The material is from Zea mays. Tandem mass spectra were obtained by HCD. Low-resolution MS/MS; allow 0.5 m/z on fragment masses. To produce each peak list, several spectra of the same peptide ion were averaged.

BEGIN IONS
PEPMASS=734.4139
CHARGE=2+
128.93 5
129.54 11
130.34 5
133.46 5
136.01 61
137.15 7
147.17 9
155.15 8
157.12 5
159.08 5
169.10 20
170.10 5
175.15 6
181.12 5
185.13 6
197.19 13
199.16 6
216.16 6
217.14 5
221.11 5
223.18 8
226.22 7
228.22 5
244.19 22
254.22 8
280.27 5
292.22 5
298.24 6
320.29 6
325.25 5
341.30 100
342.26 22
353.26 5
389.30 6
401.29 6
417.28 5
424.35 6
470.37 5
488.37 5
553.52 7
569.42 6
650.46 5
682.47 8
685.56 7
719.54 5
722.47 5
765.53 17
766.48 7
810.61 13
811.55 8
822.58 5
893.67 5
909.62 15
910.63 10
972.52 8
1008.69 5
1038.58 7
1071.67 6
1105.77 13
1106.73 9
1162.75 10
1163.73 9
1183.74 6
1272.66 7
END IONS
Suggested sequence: AAYGPVVQILDPPK [99%]
Modified residues: none
Share of listed intensity explained: 49%
Bond coverage: 10 of 13
Order not fixed by the main ion series: A1-Y3, L10-D11
Assignments:
y1: 147.17
y2: 244.19
y3: 341.30
y5: 569.42
y6: 682.47
y7: 810.61
y8: 909.62
y9: 1008.69
y10: 1105.77
y10^2+: 553.52
y11: 1162.75
y2-H2O: 226.22
imm(Y): 136.01
y7 M+1: 811.55
y8 M+1: 910.63
y10 M+1: 1106.73
y11 M+1: 1163.73